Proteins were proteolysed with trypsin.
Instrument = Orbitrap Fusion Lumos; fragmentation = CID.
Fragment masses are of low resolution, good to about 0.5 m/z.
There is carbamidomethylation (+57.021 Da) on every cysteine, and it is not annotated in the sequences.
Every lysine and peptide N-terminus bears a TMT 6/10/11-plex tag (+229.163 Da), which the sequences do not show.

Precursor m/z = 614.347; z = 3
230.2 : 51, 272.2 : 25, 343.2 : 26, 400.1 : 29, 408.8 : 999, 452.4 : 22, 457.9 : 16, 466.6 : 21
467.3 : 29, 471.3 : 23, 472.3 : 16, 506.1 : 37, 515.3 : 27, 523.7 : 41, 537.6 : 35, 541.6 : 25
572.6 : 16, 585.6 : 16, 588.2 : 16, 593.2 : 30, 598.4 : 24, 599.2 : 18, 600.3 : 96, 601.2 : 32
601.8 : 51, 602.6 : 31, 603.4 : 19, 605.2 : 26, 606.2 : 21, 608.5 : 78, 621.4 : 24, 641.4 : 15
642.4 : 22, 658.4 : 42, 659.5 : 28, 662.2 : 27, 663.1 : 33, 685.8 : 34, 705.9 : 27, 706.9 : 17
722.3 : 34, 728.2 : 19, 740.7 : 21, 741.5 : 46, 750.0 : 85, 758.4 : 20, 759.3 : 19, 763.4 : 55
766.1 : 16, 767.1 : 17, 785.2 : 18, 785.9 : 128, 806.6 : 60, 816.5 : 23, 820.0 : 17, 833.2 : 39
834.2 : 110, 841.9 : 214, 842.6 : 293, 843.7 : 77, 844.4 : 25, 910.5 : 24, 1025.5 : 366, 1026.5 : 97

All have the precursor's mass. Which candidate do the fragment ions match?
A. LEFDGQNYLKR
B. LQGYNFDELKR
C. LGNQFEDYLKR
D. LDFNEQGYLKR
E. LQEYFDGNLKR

LQEYFDGNLKR, candidate E.

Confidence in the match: 0.99
Assigned peaks:
ion	m/z
b1	343.2
y5++	408.8
b2	471.3
y2-NH3	515.3
b3	600.3
b3 isotope	601.2
y8++	621.4
y9++	685.8
y10++	750.0
b4	763.4
y5	816.5
b10++	834.2
b5	910.5
b6	1025.5
b6 isotope	1026.5